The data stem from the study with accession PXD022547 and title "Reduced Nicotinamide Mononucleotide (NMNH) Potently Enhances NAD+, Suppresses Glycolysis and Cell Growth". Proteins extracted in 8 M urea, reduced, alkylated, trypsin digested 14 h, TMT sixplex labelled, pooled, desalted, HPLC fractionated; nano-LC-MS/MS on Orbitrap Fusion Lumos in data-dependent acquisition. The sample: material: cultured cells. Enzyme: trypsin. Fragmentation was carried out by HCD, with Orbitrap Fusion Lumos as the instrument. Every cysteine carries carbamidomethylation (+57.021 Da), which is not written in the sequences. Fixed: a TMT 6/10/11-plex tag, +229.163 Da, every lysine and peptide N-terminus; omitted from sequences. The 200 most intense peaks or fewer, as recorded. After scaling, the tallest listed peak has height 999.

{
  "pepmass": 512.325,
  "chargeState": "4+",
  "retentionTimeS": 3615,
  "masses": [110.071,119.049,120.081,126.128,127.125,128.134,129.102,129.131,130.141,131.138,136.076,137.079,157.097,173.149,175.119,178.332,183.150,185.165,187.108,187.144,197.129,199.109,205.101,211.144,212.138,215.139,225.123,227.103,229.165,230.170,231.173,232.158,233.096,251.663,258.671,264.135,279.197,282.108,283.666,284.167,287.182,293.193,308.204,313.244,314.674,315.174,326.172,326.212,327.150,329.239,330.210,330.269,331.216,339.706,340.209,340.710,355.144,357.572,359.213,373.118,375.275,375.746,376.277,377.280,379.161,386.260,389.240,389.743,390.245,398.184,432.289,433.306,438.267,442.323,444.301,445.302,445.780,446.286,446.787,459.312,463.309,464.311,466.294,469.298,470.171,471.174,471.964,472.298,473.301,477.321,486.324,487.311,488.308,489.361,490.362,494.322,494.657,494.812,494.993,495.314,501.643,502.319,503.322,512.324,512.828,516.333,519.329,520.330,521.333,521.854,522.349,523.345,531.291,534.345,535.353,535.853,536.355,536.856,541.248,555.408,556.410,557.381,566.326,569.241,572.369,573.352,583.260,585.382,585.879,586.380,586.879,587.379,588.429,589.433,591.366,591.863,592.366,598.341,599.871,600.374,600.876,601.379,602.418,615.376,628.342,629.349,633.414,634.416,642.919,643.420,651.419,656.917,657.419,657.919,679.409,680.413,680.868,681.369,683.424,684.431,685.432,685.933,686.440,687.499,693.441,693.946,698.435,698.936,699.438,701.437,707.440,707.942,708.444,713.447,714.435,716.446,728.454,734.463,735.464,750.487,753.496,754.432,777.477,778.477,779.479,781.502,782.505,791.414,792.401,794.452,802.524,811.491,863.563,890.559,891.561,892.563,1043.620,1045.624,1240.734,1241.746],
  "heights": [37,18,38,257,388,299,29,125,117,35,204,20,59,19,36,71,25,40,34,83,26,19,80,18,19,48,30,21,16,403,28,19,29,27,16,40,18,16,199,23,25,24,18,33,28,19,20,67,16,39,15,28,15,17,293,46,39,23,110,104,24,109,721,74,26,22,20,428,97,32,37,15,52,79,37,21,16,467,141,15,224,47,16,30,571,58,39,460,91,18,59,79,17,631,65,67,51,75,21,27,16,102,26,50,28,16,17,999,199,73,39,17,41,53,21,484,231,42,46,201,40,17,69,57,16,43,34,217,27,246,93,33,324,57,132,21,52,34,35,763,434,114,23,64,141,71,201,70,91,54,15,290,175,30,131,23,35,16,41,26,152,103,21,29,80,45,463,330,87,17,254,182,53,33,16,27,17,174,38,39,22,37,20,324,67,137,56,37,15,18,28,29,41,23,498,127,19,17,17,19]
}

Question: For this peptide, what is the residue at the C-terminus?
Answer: Residue: lysine (K).

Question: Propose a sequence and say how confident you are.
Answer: ELIQKELTIGSK (99%)

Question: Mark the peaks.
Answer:
- reporter ion, 126.13
- reporter ion, 127.13
- reporter ion, 128.13
- reporter ion, 129.13
- reporter ion, 130.14
- reporter ion, 131.14
- int. LT-CO, 187.14
- int. LT-H2O, 197.13
- int. LT, 215.14
- tag ion, 230.17
- tag ion isotope, 231.17
- y2++, 232.16
- y3-H2O++, 251.66
- y4-H2O++, 308.20
- a1, 331.22
- b1, 359.21
- y1, 376.28
- y1 isotope, 377.28
- a2, 444.30
- a2 isotope, 445.30
- y2-NH3, 446.29
- int. KE-CO, 459.31
- y2, 463.31
- y2 isotope, 464.31
- int. KE-H2O, 469.30
- b2, 472.30
- b2 isotope, 473.30
- int. QK, 486.32
- int. KE, 487.31
- y3-H2O, 502.32
- y3-H2O isotope, 503.32
- p++++, 512.32
- y3, 520.33
- y3 isotope, 521.33
- b5++, 535.85
- b5++ isotope, 536.36
- b5++ 2nd isotope, 536.86
- b3, 585.38
- b6-H2O++, 591.37
- b6-H2O++ isotope, 591.86
- b6++, 600.37
- b6++ isotope, 600.88
- b6++ 2nd isotope, 601.38
- y4, 633.41
- y4 isotope, 634.42
- b7++, 656.92
- b7++ isotope, 657.42
- b7++ 2nd isotope, 657.92
- b8-H2O++, 698.44
- b8-H2O++ isotope, 698.94
- b8-H2O++ 2nd isotope, 699.44
- int. KELT, 701.44
- b8++, 707.44
- b8++ isotope, 707.94
- b8++ 2nd isotope, 708.44
- b4, 713.45
- y5-H2O, 716.45
- int. IQKE, 728.45
- y5, 734.46
- y5 isotope, 735.46

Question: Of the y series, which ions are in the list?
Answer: y1, y2, y3, y4 and y5.

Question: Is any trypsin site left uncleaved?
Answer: It contains 1, located after K5.